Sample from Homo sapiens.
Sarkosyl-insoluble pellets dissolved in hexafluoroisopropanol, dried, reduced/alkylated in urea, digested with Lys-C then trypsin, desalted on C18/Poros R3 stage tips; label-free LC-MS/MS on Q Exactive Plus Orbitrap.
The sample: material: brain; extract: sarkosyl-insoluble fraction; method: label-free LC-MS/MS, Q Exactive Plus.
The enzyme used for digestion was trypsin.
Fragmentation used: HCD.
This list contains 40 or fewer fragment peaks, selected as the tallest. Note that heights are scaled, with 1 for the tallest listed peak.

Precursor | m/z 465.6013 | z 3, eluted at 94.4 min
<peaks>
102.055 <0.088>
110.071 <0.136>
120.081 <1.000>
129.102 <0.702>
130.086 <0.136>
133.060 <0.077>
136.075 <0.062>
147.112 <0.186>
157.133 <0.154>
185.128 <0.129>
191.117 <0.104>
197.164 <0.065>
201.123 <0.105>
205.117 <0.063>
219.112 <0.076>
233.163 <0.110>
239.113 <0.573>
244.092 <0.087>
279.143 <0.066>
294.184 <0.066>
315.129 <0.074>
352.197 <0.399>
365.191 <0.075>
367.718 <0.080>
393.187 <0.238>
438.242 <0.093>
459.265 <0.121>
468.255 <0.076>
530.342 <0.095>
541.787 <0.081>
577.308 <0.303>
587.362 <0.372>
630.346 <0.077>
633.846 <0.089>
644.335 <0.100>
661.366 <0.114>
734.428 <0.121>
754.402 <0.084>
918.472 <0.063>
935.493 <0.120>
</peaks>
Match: KLAFSNFGNLRK
Probability correct: 0.99
Modified residues: none; Theoretical neutral mass: 1393.7830 Da; Precursor error: -0.7 ppm; Intensity explained: 62%; Cleavages seen: 8 of 11; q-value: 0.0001; Source protein: Liprin-beta-1 (PPFIBP1, Q86W92); Position in protein: 904-915; Species: Homo sapiens; Neutral mass: 1393.782 Da; Residues whose order the peaks leave open: S5-N6, N9-R11
Ions assigned: 120.08 immonium F, 129.10 y1-H2O, 587.36 y5, 577.31 y10^2, 147.11 y1, 157.13 int(LA-CO), 130.09 y1-NH3, 185.13 int(LA), 734.43 y6, 935.49 y8, 661.37 b6, 191.12 int(AF-CO), 644.34 b6-NH3, 530.34 y4, 633.85 y11^2, 541.79 y9^2, 367.72 y6^2, 468.26 y8^2, 219.11 int(AF), 294.18 y5^2, 918.47 y8-NH3